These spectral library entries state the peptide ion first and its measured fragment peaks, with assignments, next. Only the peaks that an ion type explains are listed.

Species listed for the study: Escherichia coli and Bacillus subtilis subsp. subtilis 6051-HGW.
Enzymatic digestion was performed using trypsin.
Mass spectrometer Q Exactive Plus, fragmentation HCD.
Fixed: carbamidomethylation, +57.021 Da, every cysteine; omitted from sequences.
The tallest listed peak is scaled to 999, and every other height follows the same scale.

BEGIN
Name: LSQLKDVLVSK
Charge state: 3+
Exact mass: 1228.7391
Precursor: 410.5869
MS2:
86.10[999] (imm(L/I))
101.07[68] (imm(Q))
129.10[361] (y1-H2O)
130.09[149] (y1-NH3)
147.11[163] (y1)
173.13[40] (a2)
187.11[24] (internal VS)
201.12[77] (b2)
216.10[153] (internal SQ)
216.13[35] (y2-H2O)
234.14[279] (y2)
328.19[27] (internal DVL)
333.21[118] (y3)
506.31[42] (y9-H2O++)
506.81[94] (y9-NH3++)
558.84[254] (y10++)
660.39[92] (y6)
784.45[44] (b7)
788.49[24] (y7)
901.56[73] (y8)
END
Reliability: confident